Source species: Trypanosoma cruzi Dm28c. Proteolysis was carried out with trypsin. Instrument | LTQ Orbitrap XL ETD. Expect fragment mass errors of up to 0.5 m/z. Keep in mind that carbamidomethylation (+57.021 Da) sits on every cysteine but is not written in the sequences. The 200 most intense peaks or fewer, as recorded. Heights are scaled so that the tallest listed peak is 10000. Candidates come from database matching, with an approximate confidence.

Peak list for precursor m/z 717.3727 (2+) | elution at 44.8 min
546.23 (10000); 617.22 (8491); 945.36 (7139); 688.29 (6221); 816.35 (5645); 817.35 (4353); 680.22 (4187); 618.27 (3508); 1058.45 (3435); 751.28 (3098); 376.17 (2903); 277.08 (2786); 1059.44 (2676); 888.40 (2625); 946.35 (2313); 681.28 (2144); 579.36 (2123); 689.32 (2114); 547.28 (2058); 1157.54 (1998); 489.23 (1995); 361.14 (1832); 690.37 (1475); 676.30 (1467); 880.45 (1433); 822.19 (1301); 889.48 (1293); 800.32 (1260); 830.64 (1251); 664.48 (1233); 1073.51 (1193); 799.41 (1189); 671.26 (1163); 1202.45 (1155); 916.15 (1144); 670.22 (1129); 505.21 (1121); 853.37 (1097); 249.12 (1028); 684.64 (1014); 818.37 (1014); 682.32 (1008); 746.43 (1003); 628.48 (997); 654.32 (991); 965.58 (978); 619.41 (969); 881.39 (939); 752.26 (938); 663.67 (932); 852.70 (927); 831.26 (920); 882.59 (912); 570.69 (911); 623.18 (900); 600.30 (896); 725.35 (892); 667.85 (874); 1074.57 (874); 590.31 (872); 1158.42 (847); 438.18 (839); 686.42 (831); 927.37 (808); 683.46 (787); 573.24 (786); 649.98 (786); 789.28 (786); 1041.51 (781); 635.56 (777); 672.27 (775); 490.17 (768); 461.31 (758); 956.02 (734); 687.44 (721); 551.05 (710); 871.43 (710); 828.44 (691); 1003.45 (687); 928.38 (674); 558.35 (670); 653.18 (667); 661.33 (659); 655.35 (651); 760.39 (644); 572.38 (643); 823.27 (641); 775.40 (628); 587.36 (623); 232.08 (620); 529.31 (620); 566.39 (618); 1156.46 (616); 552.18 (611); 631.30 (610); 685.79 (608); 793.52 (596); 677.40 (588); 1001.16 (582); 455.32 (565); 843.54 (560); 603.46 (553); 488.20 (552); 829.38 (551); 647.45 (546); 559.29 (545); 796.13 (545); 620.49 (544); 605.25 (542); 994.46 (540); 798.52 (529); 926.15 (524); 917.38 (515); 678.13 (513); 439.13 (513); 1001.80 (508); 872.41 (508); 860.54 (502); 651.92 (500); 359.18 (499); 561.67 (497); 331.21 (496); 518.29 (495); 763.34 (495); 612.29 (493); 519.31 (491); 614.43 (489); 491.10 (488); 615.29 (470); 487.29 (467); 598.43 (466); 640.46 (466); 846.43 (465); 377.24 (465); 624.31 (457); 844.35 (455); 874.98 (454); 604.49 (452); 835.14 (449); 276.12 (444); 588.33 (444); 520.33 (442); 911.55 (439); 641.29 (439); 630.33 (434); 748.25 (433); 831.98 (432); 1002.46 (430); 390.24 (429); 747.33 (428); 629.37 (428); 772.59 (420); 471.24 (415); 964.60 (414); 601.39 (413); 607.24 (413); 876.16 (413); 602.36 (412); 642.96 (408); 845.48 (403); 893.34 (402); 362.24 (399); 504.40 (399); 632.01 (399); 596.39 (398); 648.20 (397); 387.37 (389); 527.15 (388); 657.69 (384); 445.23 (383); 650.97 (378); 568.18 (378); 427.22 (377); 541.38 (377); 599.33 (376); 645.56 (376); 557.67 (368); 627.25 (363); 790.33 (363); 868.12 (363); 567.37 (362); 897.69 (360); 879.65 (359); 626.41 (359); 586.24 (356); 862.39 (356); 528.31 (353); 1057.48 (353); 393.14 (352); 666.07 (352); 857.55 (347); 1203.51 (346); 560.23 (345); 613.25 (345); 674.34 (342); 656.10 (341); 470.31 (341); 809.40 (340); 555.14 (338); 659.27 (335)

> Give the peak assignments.
232.08 y2 +GR; 361.14 y3 +E; 546.23 y5 +GQ; 617.22 y6 +A; 688.29 y7 +A; 816.35 y8 +Q; 945.36 y9 +E; 1058.45 y10 +L; 1157.54 y11 +V; 579.36 y11++; 277.08 b2 +YL; 376.17 b3 +V; 746.43 b6 +LEQ; 888.40 b8 +AA; 1073.51 b10 +GQ; 1202.45 b11 +E; 670.22 y7-H2O; 671.26 y7-NH3; 600.30 b5-H2O; 799.41 b7-H2O; 800.32 b7-NH3; 871.43 b8-NH3; 249.12 a2; 590.31 a5; 489.23 b4 or y4; 927.37 y9-H2O or b9-H2O; 362.24 y3 isotope; 377.24 b3 isotope; 547.28 y5 isotope; 601.39 b5-H2O isotope; 689.32 y7 isotope; 747.33 b6 isotope; 872.41 b8-NH3 isotope; 889.48 b8 isotope; 946.35 y9 isotope; 1059.44 y10 isotope; 1074.57 b10 isotope; 1158.42 y11 isotope; 1203.51 b11 isotope

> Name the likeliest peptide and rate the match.
YLVLEQAAGQEGR
Posterior probability: 99%

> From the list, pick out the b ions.
b2, b3, b6, b8, b10 and b11.

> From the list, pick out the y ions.
y2, y3, y5, y6, y7, y8, y9, y10 and y11.